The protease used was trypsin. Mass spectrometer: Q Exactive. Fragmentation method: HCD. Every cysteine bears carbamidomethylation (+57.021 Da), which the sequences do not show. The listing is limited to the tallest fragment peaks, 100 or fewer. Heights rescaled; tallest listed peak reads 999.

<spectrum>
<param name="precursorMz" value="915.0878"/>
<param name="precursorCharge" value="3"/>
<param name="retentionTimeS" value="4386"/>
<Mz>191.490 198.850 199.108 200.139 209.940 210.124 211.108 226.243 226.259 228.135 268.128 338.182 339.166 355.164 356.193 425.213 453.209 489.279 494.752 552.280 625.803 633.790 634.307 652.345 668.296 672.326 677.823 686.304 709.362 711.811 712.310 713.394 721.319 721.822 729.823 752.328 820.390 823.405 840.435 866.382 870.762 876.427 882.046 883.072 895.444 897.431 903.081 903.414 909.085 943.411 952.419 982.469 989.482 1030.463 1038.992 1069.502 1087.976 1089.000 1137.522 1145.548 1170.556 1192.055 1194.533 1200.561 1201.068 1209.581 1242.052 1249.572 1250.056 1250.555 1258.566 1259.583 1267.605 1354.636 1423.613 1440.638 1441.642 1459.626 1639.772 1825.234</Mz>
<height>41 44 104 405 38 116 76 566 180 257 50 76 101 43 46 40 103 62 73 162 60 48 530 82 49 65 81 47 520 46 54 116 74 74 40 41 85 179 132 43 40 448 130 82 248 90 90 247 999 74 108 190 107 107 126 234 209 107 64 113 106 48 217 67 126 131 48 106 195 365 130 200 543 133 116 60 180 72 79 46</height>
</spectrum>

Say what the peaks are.
199.11 is internal PT; 200.14 is a2; 210.12 is b2-H2O; 211.11 is b2-NH3; 228.14 is b2; 338.18 is b3-H2O; 339.17 is b3-NH3; 356.19 is b3; 453.21 is b4-NH3; 489.28 is y4; 552.28 is b5-NH3; 634.31 is y11++; 652.35 is y5; 677.82 is y12++; 686.30 is b12-H2O++; 709.36 is y6; 729.82 is b13-H2O++; 820.39 is y15++; 823.41 is b7-NH3; 840.44 is b7; 895.44 is y7; 909.09 is prec-H2O+++; 943.41 is y17-H2O++; 952.42 is y17++; 982.47 is y8; 1030.46 is y18++; 1038.99 is y19-H3PO4++; 1069.50 is y9; 1087.98 is y19++; 1137.52 is y20++; 1145.55 is y21-H3PO4++; 1170.56 is y10; 1194.53 is y21++; 1209.58 is y22-H3PO4++; 1250.06 is y22-NH3++; 1250.56 is y22-NH3++ iso1; 1258.57 is y22++; 1267.61 is y11; 1354.64 is y12; 1459.63 is b13-NH3; 1639.77 is y15

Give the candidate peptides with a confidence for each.
QVQNVDRPS[Phospho]PTSSPTSSWGYNSLR - 98%